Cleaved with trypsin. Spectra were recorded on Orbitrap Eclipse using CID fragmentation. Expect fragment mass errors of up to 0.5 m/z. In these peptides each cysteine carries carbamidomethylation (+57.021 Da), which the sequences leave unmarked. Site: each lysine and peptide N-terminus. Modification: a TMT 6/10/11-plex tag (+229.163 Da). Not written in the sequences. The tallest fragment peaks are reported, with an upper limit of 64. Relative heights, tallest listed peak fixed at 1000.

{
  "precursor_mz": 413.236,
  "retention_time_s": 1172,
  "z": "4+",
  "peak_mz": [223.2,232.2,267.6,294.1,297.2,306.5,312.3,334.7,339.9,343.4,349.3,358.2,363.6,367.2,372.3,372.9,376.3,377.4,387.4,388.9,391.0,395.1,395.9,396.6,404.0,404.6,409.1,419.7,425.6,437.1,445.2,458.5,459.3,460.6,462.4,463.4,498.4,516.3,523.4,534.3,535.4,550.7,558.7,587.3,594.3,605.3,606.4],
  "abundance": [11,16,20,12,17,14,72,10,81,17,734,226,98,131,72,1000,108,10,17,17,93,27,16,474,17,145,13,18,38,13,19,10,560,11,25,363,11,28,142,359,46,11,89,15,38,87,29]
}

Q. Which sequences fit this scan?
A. HGRAEHQAASK
Estimated probability: 99%

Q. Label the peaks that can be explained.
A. 267.6 [y3^2+]; 349.3 [b7^3+]; 358.2 [y1-H2O or y5-H2O^2+]; 367.2 [b1 or y5^2+]; 372.9 [b8^3+]; 376.3 [y1]; 377.4 [y1 iso1]; 391.0 [b5^2+]; 396.6 [b9^3+]; 459.3 [b6^2+]; 463.4 [y2]; 516.3 [y3-H2O]; 523.4 [b7^2+]; 534.3 [y3]; 535.4 [y3 iso1]; 558.7 [b8^2+]; 594.3 [b9^2+]; 605.3 [y4]; 606.4 [y4 iso1]

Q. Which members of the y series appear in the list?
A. y1, y2, y3 and y4.